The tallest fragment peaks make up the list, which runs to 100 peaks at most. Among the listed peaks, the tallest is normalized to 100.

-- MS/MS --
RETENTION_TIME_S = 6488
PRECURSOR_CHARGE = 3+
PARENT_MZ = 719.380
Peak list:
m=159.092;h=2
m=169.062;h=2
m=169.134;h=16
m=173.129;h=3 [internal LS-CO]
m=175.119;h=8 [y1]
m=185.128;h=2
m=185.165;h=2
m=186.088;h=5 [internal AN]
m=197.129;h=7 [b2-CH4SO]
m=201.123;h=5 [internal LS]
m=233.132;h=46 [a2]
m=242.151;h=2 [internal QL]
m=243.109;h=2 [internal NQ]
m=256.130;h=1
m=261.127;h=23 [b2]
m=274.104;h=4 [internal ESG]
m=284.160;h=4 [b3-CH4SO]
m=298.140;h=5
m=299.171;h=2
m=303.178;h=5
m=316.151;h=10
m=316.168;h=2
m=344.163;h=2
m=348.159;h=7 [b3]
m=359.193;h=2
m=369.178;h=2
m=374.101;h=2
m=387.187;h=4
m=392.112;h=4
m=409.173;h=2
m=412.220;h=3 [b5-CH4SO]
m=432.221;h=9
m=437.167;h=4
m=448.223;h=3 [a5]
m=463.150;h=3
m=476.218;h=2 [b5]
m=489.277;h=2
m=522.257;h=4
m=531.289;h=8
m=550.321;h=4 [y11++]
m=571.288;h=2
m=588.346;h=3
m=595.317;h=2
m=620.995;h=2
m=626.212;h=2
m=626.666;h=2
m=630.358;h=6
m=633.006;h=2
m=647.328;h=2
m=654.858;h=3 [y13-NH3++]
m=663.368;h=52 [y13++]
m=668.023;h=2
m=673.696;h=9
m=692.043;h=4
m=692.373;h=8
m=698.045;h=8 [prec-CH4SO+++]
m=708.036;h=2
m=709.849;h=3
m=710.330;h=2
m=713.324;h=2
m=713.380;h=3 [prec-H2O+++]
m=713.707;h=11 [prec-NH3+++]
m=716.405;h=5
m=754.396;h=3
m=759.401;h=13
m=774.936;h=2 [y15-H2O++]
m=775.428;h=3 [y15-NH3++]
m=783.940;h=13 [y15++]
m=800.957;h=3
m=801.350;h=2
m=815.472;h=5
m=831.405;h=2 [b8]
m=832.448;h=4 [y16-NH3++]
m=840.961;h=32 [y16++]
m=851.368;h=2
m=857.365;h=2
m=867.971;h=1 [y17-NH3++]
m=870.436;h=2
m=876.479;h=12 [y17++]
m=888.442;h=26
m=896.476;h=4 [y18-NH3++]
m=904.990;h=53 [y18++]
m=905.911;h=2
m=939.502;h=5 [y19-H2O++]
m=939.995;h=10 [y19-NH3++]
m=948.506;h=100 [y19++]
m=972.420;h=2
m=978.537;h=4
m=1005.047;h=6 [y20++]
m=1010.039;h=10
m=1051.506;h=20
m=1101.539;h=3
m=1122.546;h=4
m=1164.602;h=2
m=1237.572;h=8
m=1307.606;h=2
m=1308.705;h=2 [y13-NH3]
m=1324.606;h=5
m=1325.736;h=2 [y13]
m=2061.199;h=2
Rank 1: M[+15.9949]LSGANQLPESGAAGNVVIRR [90%]
Intensity explained: 63%; Bonds covered: 9 of 20; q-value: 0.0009; Protein: CIN85 and CD2AP related, isoform J (cindr, A0A0B4KI34); Position in protein: 610-630; Organism: Drosophila melanogaster; Precursor neutral mass: 2155.118 Da; Order not fixed by the main ion series: Q7-L8, P9-E10, S11-R20

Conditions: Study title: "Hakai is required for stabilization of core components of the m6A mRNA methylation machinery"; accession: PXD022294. Sample: Drosophila melanogaster. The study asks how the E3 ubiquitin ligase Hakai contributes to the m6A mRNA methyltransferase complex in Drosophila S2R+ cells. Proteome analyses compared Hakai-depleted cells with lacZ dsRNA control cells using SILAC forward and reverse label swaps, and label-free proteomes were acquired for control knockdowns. Sample conditions: strain: S2R+; material: cells; genotype: control knockdown (lacZ dsRNA). The protease used was trypsin. Spectra were recorded on Q Exactive Plus using HCD fragmentation.